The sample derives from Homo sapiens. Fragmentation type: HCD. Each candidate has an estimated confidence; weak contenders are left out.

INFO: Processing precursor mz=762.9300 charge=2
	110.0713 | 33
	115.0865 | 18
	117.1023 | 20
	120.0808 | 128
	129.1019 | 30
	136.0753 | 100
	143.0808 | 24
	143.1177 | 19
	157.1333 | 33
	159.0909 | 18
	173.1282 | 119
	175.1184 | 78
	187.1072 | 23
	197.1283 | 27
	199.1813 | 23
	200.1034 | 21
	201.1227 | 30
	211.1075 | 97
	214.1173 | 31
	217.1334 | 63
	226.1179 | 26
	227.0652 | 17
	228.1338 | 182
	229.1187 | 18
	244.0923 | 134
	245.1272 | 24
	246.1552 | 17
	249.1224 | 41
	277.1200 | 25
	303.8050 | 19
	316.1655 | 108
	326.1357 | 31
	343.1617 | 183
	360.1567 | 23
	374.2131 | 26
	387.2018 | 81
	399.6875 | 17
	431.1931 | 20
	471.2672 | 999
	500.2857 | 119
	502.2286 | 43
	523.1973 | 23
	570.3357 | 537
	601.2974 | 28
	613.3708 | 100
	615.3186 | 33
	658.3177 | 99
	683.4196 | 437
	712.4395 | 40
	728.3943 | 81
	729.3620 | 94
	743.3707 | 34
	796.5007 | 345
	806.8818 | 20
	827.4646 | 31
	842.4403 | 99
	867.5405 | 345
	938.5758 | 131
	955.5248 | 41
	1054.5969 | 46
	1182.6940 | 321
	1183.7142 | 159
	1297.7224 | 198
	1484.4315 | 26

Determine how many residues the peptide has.
A total of 15 residues.

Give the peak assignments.
175.12 y1 +R, 246.16 y2 +A, 374.21 y4 +GA, 471.27 y5 +P, 570.34 y6 +V, 683.42 y7 +L, 796.50 y8 +L, 867.54 y9 +A, 938.58 y10 +A, 1182.69 y12 +PF, 1297.72 y13 +D, 228.13 b2 +VQ, 343.16 b3 +D, 658.32 b6 +PFA, 729.36 b7 +A, 842.44 b8 +L, 955.52 b9 +L, 1054.60 b10 +V, 211.11 b2-NH3, 326.14 b3-NH3, 115.09 internal-AA-CO, 143.08 internal-AA, 197.13 internal-VP, 200.10 internal-GAA, 217.13 internal-PF-CO, 226.12 internal-PGA, 244.09 internal-QD, 245.13 internal-PF, 316.17 internal-PFA, 360.16 internal-DPF, 387.20 internal-PFAA, 431.19 internal-DPFA, 500.29 internal-PFAAL, 613.37 internal-PFAALL, 120.08 imm(F)

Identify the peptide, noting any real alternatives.
VQDPFAALLVPGAAR (99%)

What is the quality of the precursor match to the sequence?
Using the theoretical m/z of 762.9303, one obtains an error of -0.4 ppm.

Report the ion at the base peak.
The peak at m/z 471.2672 comes from y5, that is, the last 5 residues (PGAAR), charge 1+.

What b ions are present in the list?
b2, b3, b6, b7, b8, b9 and b10.